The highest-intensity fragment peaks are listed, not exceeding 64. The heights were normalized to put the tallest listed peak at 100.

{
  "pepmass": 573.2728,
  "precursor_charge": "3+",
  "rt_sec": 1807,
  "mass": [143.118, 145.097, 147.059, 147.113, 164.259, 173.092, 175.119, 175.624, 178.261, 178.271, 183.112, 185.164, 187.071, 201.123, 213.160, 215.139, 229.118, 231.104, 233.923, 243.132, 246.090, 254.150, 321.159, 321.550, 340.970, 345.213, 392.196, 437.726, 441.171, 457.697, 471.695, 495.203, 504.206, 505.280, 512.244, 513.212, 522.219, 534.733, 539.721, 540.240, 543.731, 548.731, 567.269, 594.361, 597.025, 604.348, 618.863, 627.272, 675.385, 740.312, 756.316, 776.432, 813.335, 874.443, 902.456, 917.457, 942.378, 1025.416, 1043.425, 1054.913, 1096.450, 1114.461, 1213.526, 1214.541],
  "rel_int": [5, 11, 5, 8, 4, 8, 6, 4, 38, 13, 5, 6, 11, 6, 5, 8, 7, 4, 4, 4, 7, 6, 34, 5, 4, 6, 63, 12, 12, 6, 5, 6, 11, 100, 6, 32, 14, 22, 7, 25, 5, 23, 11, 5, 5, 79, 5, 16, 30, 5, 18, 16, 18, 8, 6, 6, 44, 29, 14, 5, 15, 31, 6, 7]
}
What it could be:
  SSEHVSEGETAVLAC[Propionamide]K (confidence 75%)
  another sequence or form (confidence 25%)
Fragment assignments:
* 145.097 = internal TA-CO
* 147.113 = y1
* 173.092 = internal TA
* 185.164 = internal VL-CO
* 187.071 = internal EG
* 213.160 = internal VL
* 246.090 = internal AC[Propionamide]
* 321.159 = y2
* 392.196 = y3
* 441.171 = b4
* 471.695 = b9++
* 505.280 = y4
* 512.244 = a5
* 513.212 = b10-H2O++
* 522.219 = b10++
* 540.240 = b5
* 548.731 = b11-H2O++
* 567.269 = precursor-H2O+++
* 604.348 = y5
* 627.272 = b6
* 675.385 = y6
* 756.316 = b7
* 776.432 = y7
* 813.335 = b8
* 942.378 = b9
* 1025.416 = b10-H2O
* 1043.425 = b10
* 1096.450 = b11-H2O
* 1114.461 = b11
* 1213.526 = b12

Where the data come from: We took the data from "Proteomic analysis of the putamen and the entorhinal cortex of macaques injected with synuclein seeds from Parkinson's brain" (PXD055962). Recorded for this sample: organism: Papio (baboon). Cleaved with trypsin. MS2 spectra: HCD, acquired on Orbitrap Fusion Lumos.